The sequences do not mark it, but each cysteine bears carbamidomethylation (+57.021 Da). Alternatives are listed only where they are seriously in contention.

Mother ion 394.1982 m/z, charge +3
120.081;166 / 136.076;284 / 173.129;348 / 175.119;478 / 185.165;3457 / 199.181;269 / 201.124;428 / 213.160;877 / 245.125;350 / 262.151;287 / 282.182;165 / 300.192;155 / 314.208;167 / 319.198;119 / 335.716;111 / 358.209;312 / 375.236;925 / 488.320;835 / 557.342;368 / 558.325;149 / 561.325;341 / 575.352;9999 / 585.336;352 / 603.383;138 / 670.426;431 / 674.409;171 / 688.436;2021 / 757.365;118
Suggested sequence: IYFWEHSAK, weak, 60%
Ion assignments: 201.124: y2-NH3 | 136.076: immonium Y | 120.081: immonium F | 757.365: y6
Probable co-eluting peptide: VLSLLSR (2+, m/z 394.26): 175.119: y1 | 213.160: b2 | 262.151: y2 | 300.192: b3 | 375.236: y3 | 488.320: y4 | 575.352: y5 | 688.436: y6

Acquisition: organism=Moorella thermoacetica ATCC 39073. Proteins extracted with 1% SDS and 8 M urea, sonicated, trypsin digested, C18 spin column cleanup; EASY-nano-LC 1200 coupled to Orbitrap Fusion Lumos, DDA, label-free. Recorded for this sample: strain: ATCC 39073. The enzyme used for digestion was trypsin. Data were collected with HCD fragmentation on Orbitrap Fusion Lumos.